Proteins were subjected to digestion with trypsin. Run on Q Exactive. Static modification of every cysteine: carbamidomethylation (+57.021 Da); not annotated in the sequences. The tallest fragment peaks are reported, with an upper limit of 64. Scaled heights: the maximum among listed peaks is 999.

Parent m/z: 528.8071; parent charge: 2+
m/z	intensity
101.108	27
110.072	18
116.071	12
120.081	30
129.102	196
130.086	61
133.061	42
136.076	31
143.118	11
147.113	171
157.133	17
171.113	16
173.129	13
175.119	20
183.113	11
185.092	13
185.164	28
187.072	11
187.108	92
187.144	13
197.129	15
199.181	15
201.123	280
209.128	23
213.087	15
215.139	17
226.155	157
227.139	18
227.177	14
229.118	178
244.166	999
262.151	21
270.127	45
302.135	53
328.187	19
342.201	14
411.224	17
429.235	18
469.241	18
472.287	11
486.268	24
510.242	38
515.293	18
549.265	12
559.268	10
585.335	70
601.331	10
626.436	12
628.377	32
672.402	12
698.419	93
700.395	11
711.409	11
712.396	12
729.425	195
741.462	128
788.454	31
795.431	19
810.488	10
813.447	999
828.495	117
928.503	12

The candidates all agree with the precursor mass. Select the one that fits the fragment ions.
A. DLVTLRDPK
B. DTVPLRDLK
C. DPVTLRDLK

Which one? A, DLVTLRDPK.

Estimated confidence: near certain
Fragment ions:
* 101.108 = imm K
* 129.102 = y1-H2O
* 130.086 = y1-NH3
* 147.113 = y1
* 185.092 = int DP-CO
* 187.144 = int TL-CO
* 197.129 = int TL-H2O
* 201.123 = a2
* 213.087 = int DP
* 215.139 = int TL
* 226.155 = y2-H2O
* 227.139 = y2-NH3
* 229.118 = b2
* 244.166 = y2
* 328.187 = b3
* 411.224 = b4-H2O
* 429.235 = b4
* 486.268 = int TLRD
* 515.293 = y4
* 628.377 = y5
* 698.419 = b6
* 711.409 = y6-H2O
* 712.396 = y6-NH3
* 729.425 = y6
* 795.431 = b7-H2O
* 810.488 = y7-H2O
* 813.447 = b7
* 828.495 = y7